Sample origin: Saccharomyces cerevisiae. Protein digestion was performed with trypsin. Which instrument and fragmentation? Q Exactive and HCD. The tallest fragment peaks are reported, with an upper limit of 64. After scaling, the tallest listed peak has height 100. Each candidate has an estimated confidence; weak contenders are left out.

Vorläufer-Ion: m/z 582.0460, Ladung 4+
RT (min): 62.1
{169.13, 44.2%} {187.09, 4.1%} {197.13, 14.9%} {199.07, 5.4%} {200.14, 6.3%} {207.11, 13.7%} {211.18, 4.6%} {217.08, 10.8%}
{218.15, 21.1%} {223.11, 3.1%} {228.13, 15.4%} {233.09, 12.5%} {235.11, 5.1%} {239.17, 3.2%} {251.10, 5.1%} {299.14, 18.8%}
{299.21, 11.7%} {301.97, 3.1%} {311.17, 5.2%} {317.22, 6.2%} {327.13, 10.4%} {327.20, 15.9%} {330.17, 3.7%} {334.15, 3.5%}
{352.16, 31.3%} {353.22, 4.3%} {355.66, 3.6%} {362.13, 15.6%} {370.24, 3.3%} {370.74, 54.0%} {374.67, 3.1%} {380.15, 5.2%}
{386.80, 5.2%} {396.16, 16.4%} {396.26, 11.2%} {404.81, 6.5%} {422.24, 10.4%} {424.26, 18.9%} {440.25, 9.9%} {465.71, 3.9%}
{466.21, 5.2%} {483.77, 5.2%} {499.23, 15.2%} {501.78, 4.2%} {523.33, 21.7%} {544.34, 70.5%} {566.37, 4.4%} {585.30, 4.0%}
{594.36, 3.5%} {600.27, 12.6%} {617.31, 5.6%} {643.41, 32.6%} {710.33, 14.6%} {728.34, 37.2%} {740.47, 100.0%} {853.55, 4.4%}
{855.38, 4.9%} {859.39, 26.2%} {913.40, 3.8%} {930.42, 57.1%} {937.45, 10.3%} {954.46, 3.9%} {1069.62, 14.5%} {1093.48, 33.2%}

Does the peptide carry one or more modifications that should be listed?
No, there is none to report.

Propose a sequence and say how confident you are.
#1 DVHFTQMAYYSEIPVGGLVAK | 99%

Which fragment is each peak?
{"y2": 218.15, "y3": 317.22, "y6": 544.34, "y7": 643.41, "y8": 740.47, "y8^2": 370.74, "y9": 853.55, "y11": 1069.62, "b3": 352.16, "b4": 499.23, "b5": 600.27, "b6": 728.34, "b7": 859.39, "b8": 930.42, "b8^2": 465.71, "b9": 1093.48, "y2-H2O": 200.14, "y3-H2O": 299.21, "b3-H2O": 334.15, "b6-H2O": 710.33, "b6-H2O^2": 355.66, "b8-NH3": 913.40, "internal PV-CO": 169.13, "internal PV": 197.13, "internal SE-H2O": 199.07, "internal AY-CO": 207.11, "internal SE": 217.08, "internal YS-CO": 223.11, "internal GGL": 228.13, "internal YS-H2O": 233.09, "internal AY": 235.11, "internal YS": 251.10, "internal YY-CO": 299.14, "internal PVGG": 311.17, "internal YY": 327.13, "internal VGGL": 327.20, "internal SEI": 330.17, "internal YSE-H2O": 362.13, "internal YSE": 380.15, "internal PVGGL": 424.26, "internal PVGGLV": 523.33}

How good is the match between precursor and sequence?
A theoretical m/z of 582.0451 puts the error at +1.6 ppm.

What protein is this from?
N-alpha-acetyltransferase NAT5 (NAT5, Q08689), residues 57 to 77.

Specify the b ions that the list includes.
b3, b4, b5, b6, b7, b8 and b9.